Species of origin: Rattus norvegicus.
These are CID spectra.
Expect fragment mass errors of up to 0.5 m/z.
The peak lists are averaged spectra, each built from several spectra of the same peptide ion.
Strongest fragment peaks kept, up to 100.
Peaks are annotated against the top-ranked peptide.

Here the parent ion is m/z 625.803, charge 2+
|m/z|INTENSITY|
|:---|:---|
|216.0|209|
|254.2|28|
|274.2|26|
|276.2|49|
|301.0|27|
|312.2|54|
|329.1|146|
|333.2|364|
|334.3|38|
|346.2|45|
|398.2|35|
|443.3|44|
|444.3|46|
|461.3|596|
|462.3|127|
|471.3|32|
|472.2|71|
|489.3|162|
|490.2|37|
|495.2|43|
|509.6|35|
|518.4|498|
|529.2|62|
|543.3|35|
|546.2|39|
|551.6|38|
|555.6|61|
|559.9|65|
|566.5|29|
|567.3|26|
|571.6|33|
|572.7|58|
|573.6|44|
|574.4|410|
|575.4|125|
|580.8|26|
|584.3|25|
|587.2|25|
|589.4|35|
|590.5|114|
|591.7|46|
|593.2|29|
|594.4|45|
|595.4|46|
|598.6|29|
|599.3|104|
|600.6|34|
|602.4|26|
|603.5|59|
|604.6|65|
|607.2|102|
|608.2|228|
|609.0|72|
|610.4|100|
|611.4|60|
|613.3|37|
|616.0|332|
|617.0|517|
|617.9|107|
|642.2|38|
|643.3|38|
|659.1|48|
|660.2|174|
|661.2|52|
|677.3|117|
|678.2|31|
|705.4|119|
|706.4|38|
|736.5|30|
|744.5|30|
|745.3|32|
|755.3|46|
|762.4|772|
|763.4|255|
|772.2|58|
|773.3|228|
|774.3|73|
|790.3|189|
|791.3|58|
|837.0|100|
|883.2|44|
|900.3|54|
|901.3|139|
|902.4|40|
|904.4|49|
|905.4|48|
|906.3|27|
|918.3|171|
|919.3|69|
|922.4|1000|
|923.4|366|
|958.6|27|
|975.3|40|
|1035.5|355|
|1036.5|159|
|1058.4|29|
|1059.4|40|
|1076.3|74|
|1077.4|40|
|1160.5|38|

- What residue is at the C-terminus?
  Arginine, R.

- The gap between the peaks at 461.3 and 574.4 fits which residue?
  Spacing 113.1 -> leucine or isoleucine (L/I), residue mass 113.1.

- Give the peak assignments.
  {"y2 +TR": 276.2, "y3 +G": 333.2, "y4 +Q": 461.3, "y5 +I": 574.4, "y6 +M": 705.4, "y7 +G": 762.4, "y8 +C[+57.0215]": 922.4, "y9 +I": 1035.5, "y9^2": 518.4, "b2 +TN": 216.0, "b3 +I": 329.1, "b4 +C[+57.0215]": 489.3, "b5 +G": 546.2, "b6 +M": 677.3, "b7 +I": 790.3, "b8 +Q": 918.3, "y4-H2O": 443.3, "y8-H2O": 904.4, "b3-NH3": 312.2, "b4-H2O": 471.3, "b4-NH3": 472.2, "b5-NH3": 529.2, "b6-NH3": 660.2, "b7-NH3": 773.3, "b8-NH3": 901.3, "b10-H2O": 1058.4, "b10-NH3": 1059.4, "precursor-H2O^2": 617.0, "y4+i": 462.3, "b4+i": 490.2, "b6-NH3+i": 661.2, "b6+i": 678.2, "y6+i": 706.4, "y7+i": 763.4, "b7-NH3+i": 774.3, "b7+i": 791.3, "b8-NH3+i": 902.4, "b8+i": 919.3, "y8+i": 923.4, "y9+i": 1036.5}

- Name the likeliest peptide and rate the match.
  TNIC[+57.0215]GMIQGTR
Chance of being right: 99%

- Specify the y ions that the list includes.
  y2, y3, y4, y5, y6, y7, y8 and y9.

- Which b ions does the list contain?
  b2, b3, b4, b5, b6, b7 and b8.

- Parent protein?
  Meprin A subunit alpha (Mep1a, Q64230), residues 275 to 285.